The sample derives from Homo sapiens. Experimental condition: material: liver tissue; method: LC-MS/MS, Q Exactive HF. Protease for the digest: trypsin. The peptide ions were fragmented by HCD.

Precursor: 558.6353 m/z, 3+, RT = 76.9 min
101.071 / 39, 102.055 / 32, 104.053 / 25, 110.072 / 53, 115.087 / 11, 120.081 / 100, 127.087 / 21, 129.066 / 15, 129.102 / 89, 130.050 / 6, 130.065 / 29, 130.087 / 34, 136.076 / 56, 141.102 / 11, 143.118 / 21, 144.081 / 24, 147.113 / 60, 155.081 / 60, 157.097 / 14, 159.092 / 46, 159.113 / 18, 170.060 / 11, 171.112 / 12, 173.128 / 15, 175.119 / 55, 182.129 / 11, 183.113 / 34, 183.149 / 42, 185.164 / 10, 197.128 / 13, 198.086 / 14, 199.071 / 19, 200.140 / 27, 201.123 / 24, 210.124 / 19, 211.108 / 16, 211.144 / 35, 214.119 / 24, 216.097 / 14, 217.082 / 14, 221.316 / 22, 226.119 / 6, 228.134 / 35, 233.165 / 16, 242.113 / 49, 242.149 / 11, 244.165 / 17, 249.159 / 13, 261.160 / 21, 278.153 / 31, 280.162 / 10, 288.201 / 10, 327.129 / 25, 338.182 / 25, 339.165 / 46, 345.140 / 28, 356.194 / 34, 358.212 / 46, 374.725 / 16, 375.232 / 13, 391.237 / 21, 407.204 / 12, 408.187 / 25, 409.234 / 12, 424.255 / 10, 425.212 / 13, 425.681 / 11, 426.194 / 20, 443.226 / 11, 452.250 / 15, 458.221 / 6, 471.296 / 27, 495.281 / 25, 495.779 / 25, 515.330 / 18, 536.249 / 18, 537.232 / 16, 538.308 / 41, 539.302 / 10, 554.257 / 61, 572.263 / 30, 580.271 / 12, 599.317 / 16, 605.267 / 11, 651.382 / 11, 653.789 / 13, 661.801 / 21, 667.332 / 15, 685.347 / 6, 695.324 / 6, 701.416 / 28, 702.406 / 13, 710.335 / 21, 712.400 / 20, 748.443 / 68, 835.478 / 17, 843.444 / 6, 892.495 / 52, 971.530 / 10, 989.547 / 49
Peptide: QVQSEIPGSPIFLMK
Reliability: 99%
Other possibilities: none
Calculated mass: 1672.8858 Da; Bonds covered: 13 of 14; Protein: Acetyl-CoA carboxylase 2 (ACACB, O00763); Organism: Homo sapiens; Neutral mass: 1672.884 Da; Order taken from the database: Q1-V2
Peak labels: a1 (101.07) | E immonium (102.06) | M immonium (104.05) | F immonium (120.08) | y1-H2O (129.10) | y1-NH3 (130.09) | y1 (147.11) | a2 (200.14) | b2-H2O (210.12) | b2-NH3 (211.11) | b2 (228.13) | int. PGS (242.11) | y2 (278.15) | int. QSE-H2O (327.13) | b3-H2O (338.18) | b3-NH3 (339.17) | int. QSE (345.14) | b3 (356.19) | int. PIF (358.21) | y6^2 (374.73) | y3 (391.24) | y7-H2O^2 (409.23) | b4-H2O (425.21) | b4-NH3 (426.19) | b4 (443.23) | int. PGSPI (452.25) | int. QSEI (458.22) | int. PIFL (471.30) | y9^2 (495.28) | y9^2 M+1 (495.78) | y4 (538.31) | b5-H2O (554.26) | b5 (572.26) | int. PGSPIF (599.32) | y5 (651.38) | b6 (685.35) | y6 (748.44) | y7 (835.48) | y8 (892.50) | y9-H2O (971.53) | y9 (989.55)